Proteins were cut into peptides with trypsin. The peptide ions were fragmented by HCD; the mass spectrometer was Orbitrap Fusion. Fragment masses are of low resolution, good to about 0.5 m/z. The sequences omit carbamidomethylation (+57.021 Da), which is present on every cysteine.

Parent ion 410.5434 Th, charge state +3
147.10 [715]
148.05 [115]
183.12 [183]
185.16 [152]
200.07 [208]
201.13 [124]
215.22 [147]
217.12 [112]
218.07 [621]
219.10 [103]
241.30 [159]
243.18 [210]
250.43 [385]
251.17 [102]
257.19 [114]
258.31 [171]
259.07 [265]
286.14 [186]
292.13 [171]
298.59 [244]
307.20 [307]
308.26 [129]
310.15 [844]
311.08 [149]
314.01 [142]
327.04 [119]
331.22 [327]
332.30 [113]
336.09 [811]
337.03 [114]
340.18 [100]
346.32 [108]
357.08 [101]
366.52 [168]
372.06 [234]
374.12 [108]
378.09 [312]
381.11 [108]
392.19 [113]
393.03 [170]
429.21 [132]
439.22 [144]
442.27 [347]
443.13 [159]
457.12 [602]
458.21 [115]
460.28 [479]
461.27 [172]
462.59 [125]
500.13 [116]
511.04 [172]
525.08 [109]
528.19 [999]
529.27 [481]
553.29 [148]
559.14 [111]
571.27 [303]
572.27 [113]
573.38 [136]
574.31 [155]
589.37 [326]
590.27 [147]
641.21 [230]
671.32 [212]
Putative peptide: DGHFALEELAK [99%]
PTMs: none | Molecular formula: C55H84N14O18 | Calculated mass: 1228.6088 Da | Error: -0.4 ppm | Matched intensity: 38% | Cleavages seen: 8 of 10 | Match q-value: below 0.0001 | Measured neutral mass: 1228.608 Da | Residues whose order the peaks leave open: D1-H3
Ions assigned:
  147.10 y1
  218.07 y2
  292.13 b3-H2O
  310.15 b3
  331.22 y3
  457.12 b4
  458.21 b4 iso1
  460.28 y4
  461.27 y4 iso1
  528.19 b5
  589.37 y5
  590.27 y5 iso1
  641.21 b6